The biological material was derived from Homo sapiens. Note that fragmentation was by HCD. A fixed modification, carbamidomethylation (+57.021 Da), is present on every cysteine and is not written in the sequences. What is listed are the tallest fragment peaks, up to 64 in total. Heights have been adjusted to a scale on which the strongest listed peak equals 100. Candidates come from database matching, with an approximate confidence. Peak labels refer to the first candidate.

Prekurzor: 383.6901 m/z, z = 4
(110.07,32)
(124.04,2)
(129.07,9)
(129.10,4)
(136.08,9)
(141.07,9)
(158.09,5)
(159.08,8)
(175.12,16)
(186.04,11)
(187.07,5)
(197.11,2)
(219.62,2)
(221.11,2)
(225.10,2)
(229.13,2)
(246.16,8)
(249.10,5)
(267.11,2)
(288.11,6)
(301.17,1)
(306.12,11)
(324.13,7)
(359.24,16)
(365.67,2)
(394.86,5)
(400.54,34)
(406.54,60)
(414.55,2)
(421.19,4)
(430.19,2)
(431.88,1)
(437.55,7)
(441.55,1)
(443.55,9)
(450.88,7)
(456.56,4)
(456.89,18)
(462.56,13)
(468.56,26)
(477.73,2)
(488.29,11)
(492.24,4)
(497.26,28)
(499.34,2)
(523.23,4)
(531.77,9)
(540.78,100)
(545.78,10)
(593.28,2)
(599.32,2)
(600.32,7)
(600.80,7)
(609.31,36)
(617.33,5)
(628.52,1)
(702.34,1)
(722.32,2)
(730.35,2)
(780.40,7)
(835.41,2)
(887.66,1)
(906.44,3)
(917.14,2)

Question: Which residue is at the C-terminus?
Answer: Arginine, R.

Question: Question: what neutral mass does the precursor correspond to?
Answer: Subtract 1.00728 from the m/z and multiply the result by 4: 1530.731 Da.

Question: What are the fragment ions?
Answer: 110.07 imm H; 129.07 b2; 136.08 imm Y; 158.09 a3; 159.08 internal GE-28; 175.12 y1; 187.07 internal GE; 197.11 internal HS-28; 225.10 internal HS; 229.13 y2-17; 246.16 y2; 249.10 internal EH-18; 267.11 internal EH; 301.17 internal SGR; 306.12 internal GEH-18; 324.13 internal GEH; 359.24 y3; 406.54 y10^3; 468.56 y12^3; 488.29 y4; 492.24 y13^3; 497.26 y8^2; 531.77 y9-18^2; 540.78 y9^2; 599.32 y5-18; 609.31 y10^2; 617.33 y5; 702.34 y12^2; 780.40 y6

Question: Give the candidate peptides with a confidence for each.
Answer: GAGEHSGRYEELAR
Match probability: 99%

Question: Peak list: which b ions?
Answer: b2.